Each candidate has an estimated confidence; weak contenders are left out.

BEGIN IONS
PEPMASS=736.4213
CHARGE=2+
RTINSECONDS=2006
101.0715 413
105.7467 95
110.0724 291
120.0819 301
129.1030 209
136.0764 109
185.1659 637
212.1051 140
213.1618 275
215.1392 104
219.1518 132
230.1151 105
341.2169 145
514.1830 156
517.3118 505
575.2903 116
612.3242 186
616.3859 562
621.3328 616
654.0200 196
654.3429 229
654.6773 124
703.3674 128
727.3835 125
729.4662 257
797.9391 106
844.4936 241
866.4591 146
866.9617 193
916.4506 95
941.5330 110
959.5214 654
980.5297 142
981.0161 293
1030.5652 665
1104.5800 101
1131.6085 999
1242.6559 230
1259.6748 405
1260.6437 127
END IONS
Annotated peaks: y5 at 517.3118, y6 +V at 616.3859, y7 +I at 729.4662, y8 +D at 844.4936, y9 +D at 959.5214, y10 +A at 1030.5652, y11 +T at 1131.6085, y12 +Q at 1259.6748, b2 +LV at 213.1618, b3 +Q at 341.2169, y12-NH3 at 1242.6559, y12-H2O++ at 621.3328, a2 at 185.1659, internal QT-H2O at 212.1051, internal QT at 230.1151, Q immonium at 101.0715
Rank 1: LVQTADDIVSALAR [90%]
Monoisotopic mass: 1470.8042 Da
Intensity explained: 64%
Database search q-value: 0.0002
Protein: DNA-protecting protein DprA (dprA, A0A4P6HL29)
Location: 295-308
Residues whose order the peaks leave open: L1-V2, S10-R14

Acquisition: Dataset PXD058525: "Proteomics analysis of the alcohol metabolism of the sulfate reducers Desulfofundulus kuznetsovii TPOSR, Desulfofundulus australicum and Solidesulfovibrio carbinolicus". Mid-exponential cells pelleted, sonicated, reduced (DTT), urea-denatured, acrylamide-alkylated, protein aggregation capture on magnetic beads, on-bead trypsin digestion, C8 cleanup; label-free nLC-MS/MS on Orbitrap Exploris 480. Experimental condition: material: cells; genotype: wild type; treatment: electron donor: ethanol; dose: 20 mM; medium: sulfate basal medium with cobalt and vitamin B12; time: mid-exponential phase. Enzymatic digestion was performed using trypsin. Tandem mass spectra were obtained on Orbitrap Exploris 480 by means of HCD fragmentation.